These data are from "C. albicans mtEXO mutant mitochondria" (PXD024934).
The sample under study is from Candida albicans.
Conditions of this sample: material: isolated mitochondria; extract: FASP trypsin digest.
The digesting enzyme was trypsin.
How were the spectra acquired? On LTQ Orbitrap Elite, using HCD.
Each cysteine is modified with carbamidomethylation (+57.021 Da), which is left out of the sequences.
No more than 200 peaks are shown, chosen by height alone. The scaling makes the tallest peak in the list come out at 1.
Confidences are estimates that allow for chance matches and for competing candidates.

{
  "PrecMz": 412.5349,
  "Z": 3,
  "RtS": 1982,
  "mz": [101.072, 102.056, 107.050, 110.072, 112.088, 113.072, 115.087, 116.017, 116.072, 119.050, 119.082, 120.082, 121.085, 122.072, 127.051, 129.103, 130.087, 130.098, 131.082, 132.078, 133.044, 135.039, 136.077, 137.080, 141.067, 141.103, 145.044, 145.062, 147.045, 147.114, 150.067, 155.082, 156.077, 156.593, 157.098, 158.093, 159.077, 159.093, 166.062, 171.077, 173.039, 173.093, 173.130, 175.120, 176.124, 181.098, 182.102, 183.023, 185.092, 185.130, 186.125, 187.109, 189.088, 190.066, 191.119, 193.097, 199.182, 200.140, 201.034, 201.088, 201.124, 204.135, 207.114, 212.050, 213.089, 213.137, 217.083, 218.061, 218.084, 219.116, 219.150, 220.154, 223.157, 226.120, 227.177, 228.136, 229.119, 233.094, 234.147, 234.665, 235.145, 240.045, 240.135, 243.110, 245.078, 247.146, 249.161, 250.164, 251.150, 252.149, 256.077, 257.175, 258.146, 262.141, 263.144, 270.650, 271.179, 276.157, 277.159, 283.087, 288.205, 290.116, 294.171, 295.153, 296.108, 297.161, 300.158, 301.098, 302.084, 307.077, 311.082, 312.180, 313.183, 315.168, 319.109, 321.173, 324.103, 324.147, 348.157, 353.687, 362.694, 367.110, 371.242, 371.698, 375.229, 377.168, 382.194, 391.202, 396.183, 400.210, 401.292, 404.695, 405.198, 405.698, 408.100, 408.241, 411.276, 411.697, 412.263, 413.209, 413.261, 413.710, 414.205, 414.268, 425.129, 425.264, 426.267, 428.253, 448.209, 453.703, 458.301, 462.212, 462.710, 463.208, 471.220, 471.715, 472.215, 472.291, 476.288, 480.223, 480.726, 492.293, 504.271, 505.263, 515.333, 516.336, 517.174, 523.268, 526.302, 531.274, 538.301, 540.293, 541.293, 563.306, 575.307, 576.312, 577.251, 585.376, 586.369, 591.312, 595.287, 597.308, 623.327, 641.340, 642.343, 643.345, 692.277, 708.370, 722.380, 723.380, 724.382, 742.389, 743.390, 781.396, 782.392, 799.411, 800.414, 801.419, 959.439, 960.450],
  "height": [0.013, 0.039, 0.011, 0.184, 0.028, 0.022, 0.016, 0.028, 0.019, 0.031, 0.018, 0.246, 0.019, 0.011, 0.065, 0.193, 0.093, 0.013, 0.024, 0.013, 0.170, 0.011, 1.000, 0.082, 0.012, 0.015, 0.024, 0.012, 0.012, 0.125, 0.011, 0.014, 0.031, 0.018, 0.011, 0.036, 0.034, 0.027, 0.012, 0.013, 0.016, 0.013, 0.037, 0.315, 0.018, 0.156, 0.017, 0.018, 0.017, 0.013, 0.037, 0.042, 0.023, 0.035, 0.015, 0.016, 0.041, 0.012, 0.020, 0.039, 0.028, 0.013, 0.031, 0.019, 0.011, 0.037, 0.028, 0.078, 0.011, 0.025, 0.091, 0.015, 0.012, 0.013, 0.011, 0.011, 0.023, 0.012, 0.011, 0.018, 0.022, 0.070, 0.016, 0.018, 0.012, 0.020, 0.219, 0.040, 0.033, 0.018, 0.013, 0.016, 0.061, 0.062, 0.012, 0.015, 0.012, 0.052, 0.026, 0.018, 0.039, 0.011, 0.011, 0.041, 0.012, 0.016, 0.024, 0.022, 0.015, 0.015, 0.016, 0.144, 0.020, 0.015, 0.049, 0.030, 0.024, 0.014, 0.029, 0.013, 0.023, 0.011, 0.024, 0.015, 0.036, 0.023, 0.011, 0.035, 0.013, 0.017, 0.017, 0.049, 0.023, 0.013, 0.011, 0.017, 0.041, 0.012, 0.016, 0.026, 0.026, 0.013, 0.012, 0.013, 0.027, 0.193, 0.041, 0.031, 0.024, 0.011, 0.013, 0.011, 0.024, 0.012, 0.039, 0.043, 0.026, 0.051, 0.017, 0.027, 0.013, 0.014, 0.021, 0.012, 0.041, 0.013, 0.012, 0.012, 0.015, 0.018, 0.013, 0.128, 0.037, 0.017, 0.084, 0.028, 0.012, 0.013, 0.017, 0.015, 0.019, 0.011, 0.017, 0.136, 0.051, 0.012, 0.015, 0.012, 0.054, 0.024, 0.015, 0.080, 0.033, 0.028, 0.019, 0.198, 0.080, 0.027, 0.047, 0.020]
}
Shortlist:
1) LYCGTTDLHR | very high, 99%
Mods: only the fixed ones
Precursor error: +5.2 ppm
Cleavages seen: 8 of 9
Protein match: serine C-palmitoyltransferase (LCB2, Q5AKV0)
Location: 202-211
Species: Candida albicans
Observed mass: 1234.583 Da
Residues whose order the peaks leave open: L1-Y2
Peak annotations: [(110.072, "imm. H"), (112.088, "imm. R-NH3"), (131.082, "int. GT-CO"), (133.044, "imm. C(cam)"), (136.077, "imm. Y"), (137.080, "imm. Y 13C"), (141.067, "int. GT-H2O"), (156.593, "y2^2"), (158.093, "y1-NH3"), (159.077, "int. GT"), (175.120, "y1"), (176.124, "y1 13C"), (189.088, "int. TD-CO"), (190.066, "int. CG-CO"), (201.124, "int. DL-CO"), (213.137, "y3^2"), (217.083, "int. TD"), (218.061, "int. CG"), (218.084, "int. TD 13C"), (223.157, "int. LH-CO"), (229.119, "int. DL"), (249.161, "a2"), (250.164, "a2 13C"), (251.150, "int. LH"), (270.650, "y4^2"), (294.171, "y2-H2O"), (295.153, "y2-NH3"), (296.108, "int. YC-CO"), (301.098, "int. CGT-H2O"), (312.180, "y2"), (313.183, "y2 13C"), (319.109, "int. CGT"), (321.173, "y5^2"), (324.103, "int. YC"), (362.694, "y6-H2O^2"), (371.698, "y6^2"), (391.202, "y7-H2O^2"), (400.210, "y7^2"), (408.241, "y3-NH3"), (425.264, "y3"), (426.267, "y3 13C"), (471.220, "y8-H2O^2"), (471.715, "y8-NH3^2"), (472.215, "y8-NH3^2 13C"), (480.223, "y8^2"), (480.726, "y8^2 13C"), (523.268, "y4-NH3"), (540.293, "y4"), (541.293, "y4 13C"), (577.251, "b5-H2O"), (623.327, "y5-H2O"), (641.340, "y5"), (642.343, "y5 13C"), (643.345, "y5 13C2"), (742.389, "y6"), (743.390, "y6 13C"), (781.396, "y7-H2O"), (782.392, "y7-H2O 13C"), (799.411, "y7"), (800.414, "y7 13C"), (801.419, "y7 13C2"), (959.439, "y8"), (960.450, "y8 13C")]